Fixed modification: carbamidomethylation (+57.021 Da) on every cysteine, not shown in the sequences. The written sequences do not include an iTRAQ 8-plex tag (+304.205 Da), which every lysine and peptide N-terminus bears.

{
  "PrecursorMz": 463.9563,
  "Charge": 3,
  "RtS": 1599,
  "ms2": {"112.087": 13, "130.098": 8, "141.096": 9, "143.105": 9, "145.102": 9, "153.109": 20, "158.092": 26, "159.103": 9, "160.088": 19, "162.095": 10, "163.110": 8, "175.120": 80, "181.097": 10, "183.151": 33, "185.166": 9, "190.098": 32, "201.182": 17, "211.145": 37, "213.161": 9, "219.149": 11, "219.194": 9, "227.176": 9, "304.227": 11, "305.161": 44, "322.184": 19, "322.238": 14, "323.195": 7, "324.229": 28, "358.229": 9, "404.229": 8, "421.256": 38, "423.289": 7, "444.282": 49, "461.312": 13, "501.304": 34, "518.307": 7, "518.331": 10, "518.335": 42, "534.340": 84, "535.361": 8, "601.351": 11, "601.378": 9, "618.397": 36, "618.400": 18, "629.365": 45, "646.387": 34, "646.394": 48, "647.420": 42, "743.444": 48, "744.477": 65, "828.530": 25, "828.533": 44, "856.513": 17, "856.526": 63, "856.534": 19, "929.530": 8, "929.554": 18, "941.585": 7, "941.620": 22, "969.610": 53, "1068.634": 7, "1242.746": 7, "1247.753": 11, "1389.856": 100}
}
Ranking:
1) RGQPLLVFR	high, 99%
Mods: only the fixed ones
Chemical formula: C57[13C]7H108N19[15N]O14
Calculated monoisotopic mass: 1388.8559 Da
Species: Mus musculus
Precursor neutral mass: 1388.847 Da
Ions assigned: 112.09 is imm R-NH3, 158.09 is y(1)-NH3, 175.12 is y(1), 183.15 is internal PL-CO, 185.17 is internal LV-CO, 211.15 is internal PL, 213.16 is internal LV, 227.18 is internal LL, 305.16 is y(2)-NH3, 322.18 is y(2), 324.23 is internal PLL, 404.23 is y(3)-NH3, 421.26 is y(3), 461.31 is b(1), 501.30 is b(2)-NH3, 518.34 is b(2), 534.34 is y(4), 618.40 is a(3), 629.37 is b(3)-NH3, 646.39 is b(3), 647.42 is y(5), 743.44 is b(4), 744.48 is y(6), 828.53 is a(5), 856.53 is b(5), 929.55 is y(8), 941.62 is a(6), 969.61 is b(6), 1389.86 is parent

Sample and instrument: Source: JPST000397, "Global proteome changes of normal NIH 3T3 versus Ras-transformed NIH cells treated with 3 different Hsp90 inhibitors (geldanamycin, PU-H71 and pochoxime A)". Taxonomy: Mus musculus. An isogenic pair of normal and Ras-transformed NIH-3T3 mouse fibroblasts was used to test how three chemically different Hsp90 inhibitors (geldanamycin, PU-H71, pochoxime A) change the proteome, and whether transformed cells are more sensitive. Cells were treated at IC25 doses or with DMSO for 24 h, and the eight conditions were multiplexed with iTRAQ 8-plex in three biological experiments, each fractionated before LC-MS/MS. Sample details: material: cultured fibroblast cells; time: 24 h treatment; medium: DMEM with 10% fetal bovine serum; mixed in run: normal NIH-3T3 and Ras-transformed NIH-3T3 cells treated with vehicle (DMSO), geldanamycin, PU-H71 or pochoxime A. Protein cleavage by trypsin. Source instrument: TripleTOF 5600.